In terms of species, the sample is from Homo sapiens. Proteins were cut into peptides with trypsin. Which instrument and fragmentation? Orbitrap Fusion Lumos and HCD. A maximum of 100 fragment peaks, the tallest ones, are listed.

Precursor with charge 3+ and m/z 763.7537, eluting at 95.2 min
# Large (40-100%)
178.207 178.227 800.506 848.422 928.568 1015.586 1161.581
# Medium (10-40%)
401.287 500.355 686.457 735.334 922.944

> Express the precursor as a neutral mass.
The calculation (m/z − 1.00728) × 3 returns 2288.239 Da.

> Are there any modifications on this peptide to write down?
Yes. To report: a diglycine remnant of ubiquitin on K1.

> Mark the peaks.
y3 +IIR = 401.287, y4 +V = 500.355, y6 +SV = 686.457, y7 +N = 800.506, y8 +Q = 928.568, y9 +S = 1015.586, b5 = 735.334, b6 +I = 848.422, b9 +LEA = 1161.581

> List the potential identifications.
K[+114.0429]FESEILEAISQNSVVIIR - very high, 99%

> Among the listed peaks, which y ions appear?
y3, y4, y6, y7, y8 and y9.